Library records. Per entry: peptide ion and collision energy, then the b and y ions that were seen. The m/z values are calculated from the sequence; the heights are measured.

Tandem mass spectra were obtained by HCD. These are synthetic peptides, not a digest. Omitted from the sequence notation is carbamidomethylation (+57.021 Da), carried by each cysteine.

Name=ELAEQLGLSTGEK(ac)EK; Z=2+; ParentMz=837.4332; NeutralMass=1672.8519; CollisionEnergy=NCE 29
      m/z    height assignment
=============================
  147.113         3        y1
  243.134        17        b2
  276.155         3        y2
  314.171         9        b3
  443.214         6        b4
  446.261        14        y3
  467.248         2      y8^2
  571.272        10        b5
  575.304         3        y4
  616.330         1     y11^2
  632.325        16        y5
  684.356         8        b6
  733.373        16        y6
  741.378         6        b7
  820.405        54        y7
  854.462         4        b8
  933.489        18        y8
  990.510       100        y9
 1103.594        44       y10
 1231.653        14       y11
 1360.695         7       y12
 1431.733         9       y13
END

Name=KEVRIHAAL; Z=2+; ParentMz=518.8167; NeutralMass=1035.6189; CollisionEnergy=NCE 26
      m/z    height assignment
=============================
  132.102         5        y1
  203.139         6        y2
  258.145         2        b2
  274.176         5        y3
  382.232        17      b6^2
  390.248         2      y7^2
  411.235         5        y4
  417.751        68      b7^2
  453.269       100      b8^2
  454.769         3      y8^2
  513.314         3        b4
  626.398         4        b5
  680.420         4        y6
  763.457        17        b6
  779.489        17        y7
  834.494         7        b7
  905.532         2        b8
  908.531        22        y8
END

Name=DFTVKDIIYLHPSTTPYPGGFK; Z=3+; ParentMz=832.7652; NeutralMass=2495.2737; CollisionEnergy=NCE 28
      m/z    height assignment
=============================
  147.113         6        y1
  263.103        11        b2
  294.181         3        y2
  351.203         3        y3
  364.150        19        b3
  408.224         2        y4
  463.219         3        b4
  505.277        34        y5
  548.290         3      b9^2
  576.290        20     y11^2
  591.314         2        b5
  644.820        13     y12^2
  668.340         1        y6
  673.361        26     b11^2
  701.362         2     y13^2
  706.341         7        b6
  765.393        25        y7
  782.893         6     y14^2
  815.927         1     b14^2
  819.425         8        b7
  839.435         8     y15^2
  866.441         9        y8
  895.977         5     y16^2
  932.509        12        b8
  953.491        24     y17^2
  967.488         8        y9
  996.509         6     b17^2
 1017.538        25     y18^2
 1054.520        11       y10
 1067.073         9     y19^2
 1095.572        14        b9
 1102.057         3     b20^2
 1117.596         7     y20^2
 1151.573       100       y11
 1175.591         4     b21^2
 1208.656        23       b10
 1288.632         7       y12
 1345.715        12       b11
 1401.716         3       y13
 1529.800         2       b13
END

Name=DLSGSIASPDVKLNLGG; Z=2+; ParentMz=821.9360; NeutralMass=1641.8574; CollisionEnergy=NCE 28
      m/z    height assignment
=============================
  133.061         1        y2
  229.118        19        b2
  246.145        11        y3
  316.150        11        b3
  360.188         3        y4
  373.172         9        b4
  456.761         2      y9^2
  460.204        32        b5
  473.272         3        y5
  500.277         3     y10^2
  573.288        15        b6
  585.804         1     b12^2
  592.338         2     y12^2
  601.367        23        y6
  642.346         4     b13^2
  644.325        21        b7
  699.367         7     b14^2
  700.435        16        y7
  707.880         3     y15^2
  731.357        16        b8
  755.909         8     b15^2
  764.422         2     y16^2
  815.462         5        y8
  912.515       100        y9
  999.547        70       y10
 1042.505         3       b11
 1070.584        72       y11
 1170.600         2       b12
 1183.668        14       y12
 1270.700         4       y13
 1283.684         4       b13
 1327.722         4       y14
 1397.727         4       b14
 1414.754         2       y15
END

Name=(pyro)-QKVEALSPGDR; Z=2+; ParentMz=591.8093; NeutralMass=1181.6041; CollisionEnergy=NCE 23
      m/z    height assignment
=============================
  175.119        11        y1
  240.134        28        b2
  339.203        32        b3
  347.167         3        y3
  444.220        64        y4
  468.245        23        b4
  472.246         5      y9^2
  531.252       100        y5
  539.282        26        b5
  644.336        45        y6
  652.366        45        b6
  715.373        36        y7
  739.398        19        b7
  844.416        26        y8
  943.484        13        y9
 1008.500         5       b10
END

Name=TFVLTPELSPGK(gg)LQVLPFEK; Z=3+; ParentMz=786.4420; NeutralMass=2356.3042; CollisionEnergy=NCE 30
      m/z    height assignment
=============================
  147.113         3        y1
  249.123        89        b2
  276.155         6        y2
  348.192        48        b3
  423.224         5        y3
  461.276         8        b4
  520.277        64        y4
  562.324         7        b5
  608.358         1      y9^2
  633.361        22        y5
  685.396        35     y11^2
  728.912        13     y12^2
  732.429         9        y6
  785.454         6     y13^2
  849.975         1     y14^2
  860.488        11        y7
  898.501       100     y15^2
  949.025        35     y16^2
  973.572        13        y8
 1005.567        10     y17^2
 1055.101         8     y18^2
 1272.731         3       y10
 1369.784        31       y11
 1456.816        12       y12
 1569.900         3       y13
 1795.995         2       y15
END

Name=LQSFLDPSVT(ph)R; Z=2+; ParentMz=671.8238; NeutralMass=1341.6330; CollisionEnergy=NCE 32
      m/z    height assignment
=============================
  175.119        19        y1
  242.150        87        b2
  329.182        26        b3
  356.133         3        y2
  476.250         6        b4
  542.233         4        y4
  639.286       100        y5
  704.361         3        b6
  754.313        21        y6
  867.397        20        y7
 1014.466        10        y8
 1101.498        46        y9
END

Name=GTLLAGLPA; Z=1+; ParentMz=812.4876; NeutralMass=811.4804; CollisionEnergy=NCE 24
      m/z    height assignment
=============================
  187.108         3        y2
  300.192         2        y3
  385.245         1        b4
  456.282         5        b5
  513.303        12        b6
  626.387       100        b7
  723.440         3        b8
END